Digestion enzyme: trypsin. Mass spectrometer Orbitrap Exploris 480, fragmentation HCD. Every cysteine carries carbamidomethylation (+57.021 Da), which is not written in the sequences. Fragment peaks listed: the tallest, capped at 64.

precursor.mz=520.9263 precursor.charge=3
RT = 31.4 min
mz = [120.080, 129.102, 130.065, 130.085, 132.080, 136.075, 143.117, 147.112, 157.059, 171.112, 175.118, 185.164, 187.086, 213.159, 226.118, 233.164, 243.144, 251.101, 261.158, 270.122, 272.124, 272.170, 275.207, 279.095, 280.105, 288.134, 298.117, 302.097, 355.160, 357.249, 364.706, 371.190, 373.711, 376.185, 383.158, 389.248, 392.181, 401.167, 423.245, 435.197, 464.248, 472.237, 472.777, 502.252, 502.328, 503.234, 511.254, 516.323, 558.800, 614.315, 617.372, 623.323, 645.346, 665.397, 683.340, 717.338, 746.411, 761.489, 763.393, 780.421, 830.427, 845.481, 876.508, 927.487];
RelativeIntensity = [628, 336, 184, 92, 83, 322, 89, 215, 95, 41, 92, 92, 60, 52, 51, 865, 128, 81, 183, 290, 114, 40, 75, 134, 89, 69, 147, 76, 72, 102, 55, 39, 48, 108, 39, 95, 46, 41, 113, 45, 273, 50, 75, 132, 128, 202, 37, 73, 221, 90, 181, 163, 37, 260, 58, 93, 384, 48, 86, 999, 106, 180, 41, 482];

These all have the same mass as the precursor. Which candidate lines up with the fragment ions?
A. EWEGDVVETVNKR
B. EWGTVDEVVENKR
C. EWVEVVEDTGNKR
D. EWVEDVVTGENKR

Option A.

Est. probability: 0.99
Ions assigned:
175.118 → y1
288.134 → a2
298.117 → b2-H2O
364.706 → y6-H2O++
373.711 → y6++
423.245 → y7++
472.777 → y8++
516.323 → y4
558.800 → y10++
614.315 → y11-H2O++
617.372 → y5
623.323 → y11++
746.411 → y6
845.481 → y7